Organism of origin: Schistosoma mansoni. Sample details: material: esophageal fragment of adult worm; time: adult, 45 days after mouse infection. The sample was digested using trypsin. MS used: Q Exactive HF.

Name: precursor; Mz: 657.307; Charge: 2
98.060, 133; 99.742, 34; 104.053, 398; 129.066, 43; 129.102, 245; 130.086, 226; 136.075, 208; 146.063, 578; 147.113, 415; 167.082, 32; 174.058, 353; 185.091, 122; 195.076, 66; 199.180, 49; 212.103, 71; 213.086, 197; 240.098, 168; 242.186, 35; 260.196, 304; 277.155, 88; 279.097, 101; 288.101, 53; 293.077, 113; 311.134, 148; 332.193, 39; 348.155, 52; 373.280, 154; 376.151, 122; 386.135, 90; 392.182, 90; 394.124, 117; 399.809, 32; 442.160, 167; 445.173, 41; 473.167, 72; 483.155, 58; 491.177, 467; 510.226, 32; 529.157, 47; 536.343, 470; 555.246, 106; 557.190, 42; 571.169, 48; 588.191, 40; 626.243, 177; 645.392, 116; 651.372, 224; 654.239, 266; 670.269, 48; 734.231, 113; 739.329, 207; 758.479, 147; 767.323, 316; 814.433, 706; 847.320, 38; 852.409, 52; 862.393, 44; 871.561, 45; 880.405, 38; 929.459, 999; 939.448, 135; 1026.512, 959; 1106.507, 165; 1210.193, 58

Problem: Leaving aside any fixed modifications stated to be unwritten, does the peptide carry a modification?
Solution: Yes. Modification list: acetylation on the N-terminus.

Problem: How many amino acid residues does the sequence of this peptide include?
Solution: Its length is 10 residues.

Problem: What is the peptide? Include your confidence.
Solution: (ac)-MNPDYDYLLK (confidence 0.99)

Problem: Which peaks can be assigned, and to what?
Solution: 929.459 -> y7; 1026.512 -> y8; 814.433 -> y6; 146.063 -> a1; 536.343 -> y4; 491.177 -> int PDYD; 147.113 -> y1; 104.053 -> imm M; 174.058 -> b1; 767.323 -> int PDYDYL; 260.196 -> y2; 654.239 -> int PDYDY; 129.102 -> y1-H2O; 130.086 -> y1-NH3; 651.372 -> y5; 136.075 -> imm Y; 213.086 -> int PD; 442.160 -> int YDY; 373.280 -> y3; 185.091 -> int PD-CO; 376.151 -> int PDY; 394.124 -> int DYD; 555.246 -> int YDYL; 279.097 -> int DY; 392.182 -> int DYL; 277.155 -> int YL; 212.103 -> int NP; 483.155 -> b4-NH3; 288.101 -> b2; 557.190 -> int DYDY; 242.186 -> y2-H2O
Likely interfering peptide: EQALILSLLNAK/2 at m/z 656.89, with 332.193 -> y3; 645.392 -> y6; 758.479 -> y7; 871.561 -> y8